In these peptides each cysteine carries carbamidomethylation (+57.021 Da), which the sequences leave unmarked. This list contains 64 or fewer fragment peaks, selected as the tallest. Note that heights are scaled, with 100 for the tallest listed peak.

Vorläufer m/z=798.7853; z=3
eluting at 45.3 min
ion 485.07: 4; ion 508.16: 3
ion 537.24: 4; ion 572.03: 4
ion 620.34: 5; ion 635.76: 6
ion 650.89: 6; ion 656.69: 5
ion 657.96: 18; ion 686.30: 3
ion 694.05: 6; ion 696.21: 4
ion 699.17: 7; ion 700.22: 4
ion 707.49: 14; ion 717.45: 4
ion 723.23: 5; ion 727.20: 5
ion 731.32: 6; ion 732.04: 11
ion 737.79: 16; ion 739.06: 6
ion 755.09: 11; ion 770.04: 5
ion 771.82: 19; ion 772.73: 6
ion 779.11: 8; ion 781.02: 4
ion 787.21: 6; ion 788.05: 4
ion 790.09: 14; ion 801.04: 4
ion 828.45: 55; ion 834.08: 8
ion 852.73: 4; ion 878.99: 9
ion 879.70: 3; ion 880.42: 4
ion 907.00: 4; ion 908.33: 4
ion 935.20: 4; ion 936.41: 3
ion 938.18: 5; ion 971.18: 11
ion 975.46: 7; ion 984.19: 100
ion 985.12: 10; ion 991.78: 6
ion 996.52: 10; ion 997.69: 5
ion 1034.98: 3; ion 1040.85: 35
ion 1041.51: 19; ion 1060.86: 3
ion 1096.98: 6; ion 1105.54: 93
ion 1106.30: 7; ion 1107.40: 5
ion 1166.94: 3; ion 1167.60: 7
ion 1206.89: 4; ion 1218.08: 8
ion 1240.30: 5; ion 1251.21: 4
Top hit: AIENPLTIEVGDEAELKAAGLIK
How sure: 90%
PTMs: none; Molecular formula: C106H180N26O36; Calculated monoisotopic mass: 2393.3054 Da; Error: +12.0 ppm; Intensity explained: 55%; Backbone bonds with an ion: 9 of 22; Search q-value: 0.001; Protein: Phosphoglucomutase (C8U37_106131, A0A2T5IMG8); Species: Trichococcus patagoniensis; Observed mass: 2393.334 Da; Residues whose order the peaks leave open: A1-I2, P5-L6, G11-D12, E13-K23
Assignments: 572.03 is y11^2+ | 657.96 is y13^2+ | 707.49 is y14^2+ | 771.82 is y15^2+ | 828.45 is y16^2+ | 878.99 is y17^2+ | 984.19 is y19^2+ | 1040.85 is y20^2+ | 1105.54 is y21^2+ | 737.79 is y21^3+ | 996.52 is y10-NH3 | 997.69 is y10-NH3 M+1

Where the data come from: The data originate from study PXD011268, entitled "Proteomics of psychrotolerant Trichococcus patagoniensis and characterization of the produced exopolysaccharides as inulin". Organism: Trichococcus patagoniensis. Recorded for this sample: strain: DSM 18806T; material: cells; treatment: growth at 0 °C; extract: French press lysate, in-gel tryptic digest; fraction: gel slice c. Digestion protease: trypsin. The fragmentation method was CID, and the measurements were made on LTQ Orbitrap. Expect fragment mass errors of up to 0.5 m/z.